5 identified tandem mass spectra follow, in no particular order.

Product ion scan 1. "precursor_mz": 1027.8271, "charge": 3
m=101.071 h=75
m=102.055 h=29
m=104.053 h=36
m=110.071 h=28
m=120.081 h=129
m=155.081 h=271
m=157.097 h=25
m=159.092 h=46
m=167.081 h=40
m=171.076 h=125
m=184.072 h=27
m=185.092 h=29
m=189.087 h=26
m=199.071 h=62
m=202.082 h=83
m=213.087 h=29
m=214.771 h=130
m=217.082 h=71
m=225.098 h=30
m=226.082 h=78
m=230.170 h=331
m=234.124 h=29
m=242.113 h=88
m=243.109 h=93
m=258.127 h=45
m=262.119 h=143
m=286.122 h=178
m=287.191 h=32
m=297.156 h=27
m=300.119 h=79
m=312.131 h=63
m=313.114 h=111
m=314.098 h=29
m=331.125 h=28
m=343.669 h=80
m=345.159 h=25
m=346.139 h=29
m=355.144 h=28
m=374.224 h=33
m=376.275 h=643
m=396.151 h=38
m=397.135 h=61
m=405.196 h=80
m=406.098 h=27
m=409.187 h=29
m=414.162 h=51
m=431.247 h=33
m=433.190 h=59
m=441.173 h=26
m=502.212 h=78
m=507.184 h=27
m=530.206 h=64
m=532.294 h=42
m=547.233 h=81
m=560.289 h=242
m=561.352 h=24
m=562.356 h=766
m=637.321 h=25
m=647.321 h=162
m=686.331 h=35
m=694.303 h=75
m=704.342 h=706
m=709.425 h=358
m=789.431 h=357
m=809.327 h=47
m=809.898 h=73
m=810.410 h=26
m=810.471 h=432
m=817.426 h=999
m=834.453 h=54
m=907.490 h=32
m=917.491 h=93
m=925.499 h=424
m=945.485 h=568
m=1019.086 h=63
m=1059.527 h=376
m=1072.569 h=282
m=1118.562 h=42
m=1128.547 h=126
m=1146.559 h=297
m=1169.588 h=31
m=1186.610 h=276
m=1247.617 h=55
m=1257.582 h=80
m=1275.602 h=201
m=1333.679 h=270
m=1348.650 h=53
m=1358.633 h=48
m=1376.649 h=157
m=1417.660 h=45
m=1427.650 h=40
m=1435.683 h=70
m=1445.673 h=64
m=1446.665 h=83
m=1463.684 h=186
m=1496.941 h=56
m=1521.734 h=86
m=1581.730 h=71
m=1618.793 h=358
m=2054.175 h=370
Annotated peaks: 376.28 = y1, 562.36 = y2, 709.43 = y3, 810.47 = y4, 925.50 = y5, 1072.57 = y6, 1186.61 = y7, 1333.68 = y8, 1521.73 = y10, 1618.79 = y11, 809.90 = y11²⁺, 287.19 = b1, 374.22 = b2, 431.25 = b3, 560.29 = b4, 647.32 = b5, 704.34 = b6, 817.43 = b7, 945.49 = b8, 1059.53 = b9, 1146.56 = b10, 1275.60 = b11, 1376.65 = b12, 1463.68 = b13, 907.49 = y5-H2O, 1169.59 = y7-NH3, 686.33 = b6-H2O, 1128.55 = b10-H2O, 1257.58 = b11-H2O, 1358.63 = b12-H2O, 1445.67 = b13-H2O, 1446.67 = b13-NH3, 532.29 = a4, 789.43 = a7, 917.49 = a8, 1118.56 = a10, 1348.65 = a12, 1435.68 = a13, 155.08 = PG internal, 157.10 = SP-CO internal, 167.08 = SP-H2O internal, 171.08 = TS-H2O internal, 184.07 = NS-H2O internal, 185.09 = SP internal, 189.09 = TS internal, 199.07 = ES-H2O internal, 202.08 = NS internal, 217.08 = ES internal, 234.12 = FN-CO internal, 242.11 = SPG internal, 243.11 = QN internal, 262.12 = FN internal, 286.12 = PGM internal, 313.11 = NSE-H2O internal, 331.13 = NSE internal, 409.19 = FNF internal, 433.19 = PGMF internal, 547.23 = PGMFN internal, 694.30 = PGMFNF internal, 101.07 = Imm-Q, 102.06 = Imm-E, 104.05 = Imm-M, 120.08 = Imm-F, 159.09 = Imm-W, 230.17 = intact tag
Rank 1: (+229.16)-GSGESGIQNSETSPGMFNFDTFWK(+229.16)
Probability: 0.99
Runners-up: none
Modified residues: a TMT 6/10/11-plex tag on the N-terminus and a TMT 6/10/11-plex tag on K24
Cleavages seen: 22 of 23
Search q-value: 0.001

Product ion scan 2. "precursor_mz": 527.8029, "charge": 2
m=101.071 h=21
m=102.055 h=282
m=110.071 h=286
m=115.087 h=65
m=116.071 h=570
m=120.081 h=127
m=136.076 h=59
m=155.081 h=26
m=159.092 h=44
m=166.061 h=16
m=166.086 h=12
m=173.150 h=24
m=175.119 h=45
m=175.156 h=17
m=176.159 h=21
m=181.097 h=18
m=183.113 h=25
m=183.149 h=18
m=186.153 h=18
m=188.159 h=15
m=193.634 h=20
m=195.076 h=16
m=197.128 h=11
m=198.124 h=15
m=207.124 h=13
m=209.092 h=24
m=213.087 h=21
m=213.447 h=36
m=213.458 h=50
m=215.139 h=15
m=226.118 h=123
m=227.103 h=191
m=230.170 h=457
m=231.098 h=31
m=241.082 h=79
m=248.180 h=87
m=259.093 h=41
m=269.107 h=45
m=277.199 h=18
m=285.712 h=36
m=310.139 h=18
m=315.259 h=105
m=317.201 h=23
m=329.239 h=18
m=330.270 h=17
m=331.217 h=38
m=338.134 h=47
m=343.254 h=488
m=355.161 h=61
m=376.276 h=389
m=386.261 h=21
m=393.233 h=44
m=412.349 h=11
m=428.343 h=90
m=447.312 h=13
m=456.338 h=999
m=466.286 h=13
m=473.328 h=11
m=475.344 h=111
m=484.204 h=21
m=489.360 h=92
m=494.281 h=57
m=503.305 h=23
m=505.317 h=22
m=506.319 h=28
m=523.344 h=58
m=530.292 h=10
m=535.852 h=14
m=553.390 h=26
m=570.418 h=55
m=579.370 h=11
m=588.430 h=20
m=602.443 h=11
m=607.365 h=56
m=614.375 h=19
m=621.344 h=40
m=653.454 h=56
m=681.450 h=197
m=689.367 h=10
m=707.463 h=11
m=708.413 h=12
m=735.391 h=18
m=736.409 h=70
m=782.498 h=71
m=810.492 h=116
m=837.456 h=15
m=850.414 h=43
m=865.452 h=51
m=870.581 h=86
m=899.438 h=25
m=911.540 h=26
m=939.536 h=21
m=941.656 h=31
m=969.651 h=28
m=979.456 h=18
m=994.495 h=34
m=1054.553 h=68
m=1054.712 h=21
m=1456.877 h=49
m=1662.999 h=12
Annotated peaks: 116.07 = y1, 343.25 = b1, 456.34 = b2, 553.39 = b3, 681.45 = b4, 810.49 = b5, 939.54 = b6, 227.10 = y2-H2O, 484.20 = y4-H2O, 315.26 = a1, 428.34 = a2, 653.45 = a4, 782.50 = a5, 911.54 = a6, 355.16 = PQE internal, 101.07 = Imm-Q, 102.06 = Imm-E, 230.17 = intact tag
Rank 1: (+229.16)-LLPQEEP
Probability: 0.90
Runners-up: none
Modified residues: a TMT 6/10/11-plex tag on the N-terminus
Cleavages seen: 6 of 6
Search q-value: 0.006

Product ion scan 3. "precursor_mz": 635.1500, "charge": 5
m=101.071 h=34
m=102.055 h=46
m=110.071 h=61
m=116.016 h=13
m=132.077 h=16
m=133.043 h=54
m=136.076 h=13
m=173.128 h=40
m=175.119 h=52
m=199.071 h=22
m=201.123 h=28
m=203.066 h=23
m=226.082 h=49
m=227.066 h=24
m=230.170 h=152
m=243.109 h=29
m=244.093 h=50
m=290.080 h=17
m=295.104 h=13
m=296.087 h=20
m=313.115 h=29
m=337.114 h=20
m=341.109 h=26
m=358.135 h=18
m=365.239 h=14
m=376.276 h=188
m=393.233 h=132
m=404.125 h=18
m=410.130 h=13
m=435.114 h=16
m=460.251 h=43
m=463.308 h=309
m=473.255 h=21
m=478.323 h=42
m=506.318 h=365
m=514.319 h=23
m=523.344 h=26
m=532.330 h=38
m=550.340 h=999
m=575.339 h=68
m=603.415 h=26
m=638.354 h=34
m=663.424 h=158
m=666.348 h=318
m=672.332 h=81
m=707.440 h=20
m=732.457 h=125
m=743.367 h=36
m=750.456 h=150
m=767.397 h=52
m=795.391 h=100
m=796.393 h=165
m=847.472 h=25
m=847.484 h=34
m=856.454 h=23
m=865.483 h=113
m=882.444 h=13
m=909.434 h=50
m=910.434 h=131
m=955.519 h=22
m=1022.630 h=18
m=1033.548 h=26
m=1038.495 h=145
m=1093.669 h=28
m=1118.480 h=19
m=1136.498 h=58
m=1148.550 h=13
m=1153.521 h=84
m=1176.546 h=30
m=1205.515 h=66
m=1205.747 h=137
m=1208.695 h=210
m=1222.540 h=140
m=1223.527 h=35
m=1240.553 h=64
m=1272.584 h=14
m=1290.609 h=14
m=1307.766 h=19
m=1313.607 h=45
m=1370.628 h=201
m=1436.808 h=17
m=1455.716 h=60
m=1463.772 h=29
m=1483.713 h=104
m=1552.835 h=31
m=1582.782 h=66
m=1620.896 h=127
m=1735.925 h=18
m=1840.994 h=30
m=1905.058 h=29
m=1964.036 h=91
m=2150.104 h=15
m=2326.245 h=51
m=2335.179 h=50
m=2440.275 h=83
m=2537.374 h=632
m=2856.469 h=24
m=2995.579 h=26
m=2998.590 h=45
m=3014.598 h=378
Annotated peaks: 175.12 = y1, 603.42 = y3, 732.46 = y4, 847.48 = y5, 1033.55 = y7, 1620.90 = y10, 1735.93 = y11, 1964.04 = y13, 2150.10 = y15, 2335.18 = y18, 1022.63 = b9, 1093.67 = b10, 1208.70 = b11, 1307.77 = b12, 1436.81 = b13, 2440.28 = b20, 707.44 = b5-NH3, 102.06 = Imm-E, 230.17 = intact tag
Rank 1: (+229.16)-LRPGALGGAADVEDTK(+229.16)EGEDEAK(+229.16)R
Probability: 0.90
Runners-up: none
Modified residues: a TMT 6/10/11-plex tag on the N-terminus, a TMT 6/10/11-plex tag on K16 and a TMT 6/10/11-plex tag on K23
Cleavages seen: 12 of 23
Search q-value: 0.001

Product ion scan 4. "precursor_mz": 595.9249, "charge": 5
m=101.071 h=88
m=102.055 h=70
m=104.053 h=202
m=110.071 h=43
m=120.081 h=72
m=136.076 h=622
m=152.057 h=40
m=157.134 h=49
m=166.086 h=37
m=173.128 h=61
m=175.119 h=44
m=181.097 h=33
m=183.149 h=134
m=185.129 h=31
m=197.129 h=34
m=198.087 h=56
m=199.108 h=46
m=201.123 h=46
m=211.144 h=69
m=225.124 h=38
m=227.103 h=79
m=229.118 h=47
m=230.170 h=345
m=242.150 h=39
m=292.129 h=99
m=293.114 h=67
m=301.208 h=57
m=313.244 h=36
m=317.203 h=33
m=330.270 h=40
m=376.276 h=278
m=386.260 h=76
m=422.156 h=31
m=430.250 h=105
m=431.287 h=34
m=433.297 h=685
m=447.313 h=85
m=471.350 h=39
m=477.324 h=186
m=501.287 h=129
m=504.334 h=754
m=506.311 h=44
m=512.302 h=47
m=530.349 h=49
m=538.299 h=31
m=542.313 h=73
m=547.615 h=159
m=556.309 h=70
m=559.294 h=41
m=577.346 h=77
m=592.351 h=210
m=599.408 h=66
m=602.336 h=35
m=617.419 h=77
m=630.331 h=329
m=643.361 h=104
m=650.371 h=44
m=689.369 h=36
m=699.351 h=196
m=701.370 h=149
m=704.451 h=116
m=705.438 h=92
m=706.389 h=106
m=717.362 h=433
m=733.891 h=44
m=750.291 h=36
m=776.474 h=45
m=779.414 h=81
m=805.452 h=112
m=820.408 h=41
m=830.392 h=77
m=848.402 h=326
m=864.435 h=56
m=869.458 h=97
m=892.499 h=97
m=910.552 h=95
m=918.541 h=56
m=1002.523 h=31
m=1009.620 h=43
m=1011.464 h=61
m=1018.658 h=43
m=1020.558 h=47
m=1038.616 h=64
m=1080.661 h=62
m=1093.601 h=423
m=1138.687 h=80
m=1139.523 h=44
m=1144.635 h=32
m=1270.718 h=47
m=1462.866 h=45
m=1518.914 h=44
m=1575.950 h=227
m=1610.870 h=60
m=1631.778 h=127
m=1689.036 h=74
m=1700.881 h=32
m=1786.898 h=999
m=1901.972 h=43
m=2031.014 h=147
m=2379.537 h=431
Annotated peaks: 376.28 = y1, 433.30 = y2, 504.33 = y3, 617.42 = y4, 704.45 = y5, 301.21 = b1, 430.25 = b2, 501.29 = b3, 630.33 = b4, 717.36 = b5, 848.40 = b6, 1011.46 = b7, 1139.52 = b8, 1901.97 = b12, 2031.01 = b13, 599.41 = y4-H2O, 699.35 = b5-H2O, 830.39 = b6-H2O, 602.34 = a4, 689.37 = a5, 820.41 = a6, 157.13 = LA-CO internal, 173.13 = SL-CO internal, 185.13 = LA internal, 201.12 = SL internal, 242.15 = QI internal, 292.13 = YQ internal, 293.11 = YE internal, 422.16 = YEE internal, 471.35 = IK(+229.16) internal, 650.37 = K(+229.16)YE internal, 779.41 = K(+229.16)YEE internal, 101.07 = Imm-Q, 102.06 = Imm-E, 104.05 = Imm-M, 136.08 = Imm-Y, 230.17 = intact tag
Rank 1: (+229.16)-AEAESMYQIK(+229.16)YEELQSLAGK(+229.16)
Probability: 0.99
Runners-up: none
Modified residues: a TMT 6/10/11-plex tag on the N-terminus, a TMT 6/10/11-plex tag on K10 and a TMT 6/10/11-plex tag on K20
Cleavages seen: 15 of 19
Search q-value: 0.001

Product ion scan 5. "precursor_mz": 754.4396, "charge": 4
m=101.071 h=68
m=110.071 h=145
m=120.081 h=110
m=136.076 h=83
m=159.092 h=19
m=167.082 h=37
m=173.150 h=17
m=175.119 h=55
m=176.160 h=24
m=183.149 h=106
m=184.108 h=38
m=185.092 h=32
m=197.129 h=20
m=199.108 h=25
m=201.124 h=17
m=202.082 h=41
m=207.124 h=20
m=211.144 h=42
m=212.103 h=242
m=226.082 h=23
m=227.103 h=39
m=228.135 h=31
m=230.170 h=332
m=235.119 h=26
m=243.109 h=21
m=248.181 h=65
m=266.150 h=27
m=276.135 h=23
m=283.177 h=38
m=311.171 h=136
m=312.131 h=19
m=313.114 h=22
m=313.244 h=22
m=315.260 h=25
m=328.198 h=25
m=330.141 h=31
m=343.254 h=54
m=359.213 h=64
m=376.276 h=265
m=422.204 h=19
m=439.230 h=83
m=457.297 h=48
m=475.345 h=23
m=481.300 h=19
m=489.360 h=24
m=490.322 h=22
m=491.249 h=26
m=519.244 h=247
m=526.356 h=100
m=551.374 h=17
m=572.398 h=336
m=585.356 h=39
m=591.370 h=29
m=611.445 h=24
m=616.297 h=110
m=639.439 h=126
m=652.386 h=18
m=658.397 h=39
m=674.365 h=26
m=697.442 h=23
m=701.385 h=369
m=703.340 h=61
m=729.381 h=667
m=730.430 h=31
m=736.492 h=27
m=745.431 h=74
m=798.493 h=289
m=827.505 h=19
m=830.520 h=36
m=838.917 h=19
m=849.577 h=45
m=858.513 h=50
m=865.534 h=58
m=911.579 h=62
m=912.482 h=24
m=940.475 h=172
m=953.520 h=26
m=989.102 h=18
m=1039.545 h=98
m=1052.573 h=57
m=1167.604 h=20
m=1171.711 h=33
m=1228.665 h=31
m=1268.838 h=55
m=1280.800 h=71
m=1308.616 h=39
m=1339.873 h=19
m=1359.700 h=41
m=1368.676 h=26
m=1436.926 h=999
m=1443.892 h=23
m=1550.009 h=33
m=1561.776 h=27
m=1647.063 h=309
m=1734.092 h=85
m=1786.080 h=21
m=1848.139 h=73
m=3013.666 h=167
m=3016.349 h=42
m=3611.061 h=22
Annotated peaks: 376.28 = y1, 475.35 = y2, 572.40 = y3, 798.49 = y5, 911.58 = y6, 1268.84 = y7, 1339.87 = y8, 1436.93 = y9, 1550.01 = y10, 1647.06 = y11, 1734.09 = y12, 1848.14 = y13, 359.21 = b1, 519.24 = b2, 616.30 = b3, 729.38 = b4, 940.48 = b6, 1039.55 = b7, 1167.60 = b8, 1368.68 = b10, 1561.78 = b12-NH3, 491.25 = a2, 701.39 = a4, 912.48 = a6, 167.08 = SP-H2O internal, 183.15 = PI-CO internal, 184.11 = PN-CO internal, 185.09 = SP internal, 197.13 = PV internal, 199.11 = PE-CO internal, 202.08 = NS internal, 211.14 = PI internal, 212.10 = PN internal, 227.10 = PE internal, 228.14 = VQ internal, 243.11 = QN internal, 311.17 = PNV internal, 312.13 = QNS-H2O internal, 330.14 = QNS internal, 439.23 = PNVQ internal, 526.36 = PAK(+229.16) internal, 639.44 = IPAK(+229.16) internal, 697.44 = K(+229.16)LPE internal, 736.49 = PIPAK(+229.16) internal, 849.58 = PIPAK(+229.16)L internal, 865.53 = PAK(+229.16)LPE internal, 101.07 = Imm-Q, 230.17 = intact tag
Rank 1: (+229.16)-EC(+57.02)PIPNVQNSPIPAK(+229.16)LPEPVK(+229.16)
Probability: 0.99
Runners-up: none
Modified residues: a TMT 6/10/11-plex tag on the N-terminus, carbamidomethylation on C2, a TMT 6/10/11-plex tag on K15 and a TMT 6/10/11-plex tag on K21
Cleavages seen: 18 of 20
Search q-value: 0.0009

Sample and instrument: The analysed material came from Homo sapiens. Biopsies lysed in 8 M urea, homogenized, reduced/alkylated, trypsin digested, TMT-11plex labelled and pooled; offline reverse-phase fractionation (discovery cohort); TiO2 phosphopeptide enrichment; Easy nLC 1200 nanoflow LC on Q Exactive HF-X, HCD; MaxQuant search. For digestion, trypsin was used. Mass spectrometer used: Q Exactive HF-X. Processing: isotope clusters collapsed and converted to charge 1; other peaks left as measured.